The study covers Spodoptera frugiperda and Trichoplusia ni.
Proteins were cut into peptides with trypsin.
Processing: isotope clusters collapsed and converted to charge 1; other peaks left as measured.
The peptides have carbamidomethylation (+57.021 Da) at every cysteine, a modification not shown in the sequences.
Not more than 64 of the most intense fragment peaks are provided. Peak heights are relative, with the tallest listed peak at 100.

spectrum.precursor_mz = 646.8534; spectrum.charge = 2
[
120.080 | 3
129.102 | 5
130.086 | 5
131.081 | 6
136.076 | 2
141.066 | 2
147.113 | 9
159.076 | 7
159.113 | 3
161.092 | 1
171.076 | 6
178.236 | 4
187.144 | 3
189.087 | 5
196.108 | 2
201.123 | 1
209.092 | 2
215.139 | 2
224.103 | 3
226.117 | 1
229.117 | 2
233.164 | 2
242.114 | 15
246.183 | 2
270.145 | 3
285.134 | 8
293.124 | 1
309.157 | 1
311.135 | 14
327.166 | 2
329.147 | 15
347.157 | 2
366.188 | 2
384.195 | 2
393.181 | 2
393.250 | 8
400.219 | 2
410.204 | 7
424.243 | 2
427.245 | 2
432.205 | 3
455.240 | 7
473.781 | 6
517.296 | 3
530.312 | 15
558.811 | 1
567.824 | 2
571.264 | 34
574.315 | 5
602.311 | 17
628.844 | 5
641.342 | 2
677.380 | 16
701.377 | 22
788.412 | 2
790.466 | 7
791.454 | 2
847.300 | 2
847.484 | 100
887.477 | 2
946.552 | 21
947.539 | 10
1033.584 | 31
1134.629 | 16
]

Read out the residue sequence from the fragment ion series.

With a charge of 2+, the precursor at m/z 646.8534 amounts to 1291.692 Da as a neutral molecule.

From a start of water plus a proton (19.018), the y ions read from the C-terminal end:
y1 147.113: +128.095 = K
y2 246.183: +99.070 = V
y3 393.250: +147.067 = F
y4 530.312: +137.062 = H
y5 677.380: +147.068 = F
y6 790.466: +113.086 = L/I
y7 847.484: +57.018 = G
y8 946.552: +99.068 = V
y9 1033.584: +87.032 = S
y10 1134.629: +101.045 = T
Subtract the last y ion from the whole peptide (MH+): 158.07 = possibly A + S, or G + T

b-ion ladder, read starting at the N-terminus, from a single proton (1.007):
b2 159.076: +158.069 = possibly A + S, or G + T
b4 347.157: +188.081 = possibly G + M, or S + T

Sequence with mass gaps: <gap 158.069>TSVGLFHFVK. I and L are not distinguished.

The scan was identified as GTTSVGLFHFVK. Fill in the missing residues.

GT accounts for the 158.069 gap (calc. 158.069).
Calculated mass 1291.692 Da; observed 1291.692 Da.

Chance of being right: 99%
Explained peaks:
120.080,imm(F)
129.102,y1-18
130.086,y1-17
131.081,a2
141.066,b2-18
147.113,y1
159.076,b2
161.092,internal TS-28
171.076,internal TS-18
189.087,internal TS
242.114,b3-18
246.183,y2
285.134,internal FH
329.147,b4-18
347.157,b4
393.250,y3
424.243,y7^2
432.205,internal FHF
455.240,internal GLFH
473.781,y8^2
517.296,y9^2
530.312,y4
558.811,y10-18^2
567.824,y10^2
677.380,y5
790.466,y6
847.484,y7
946.552,y8
1033.584,y9
1134.629,y10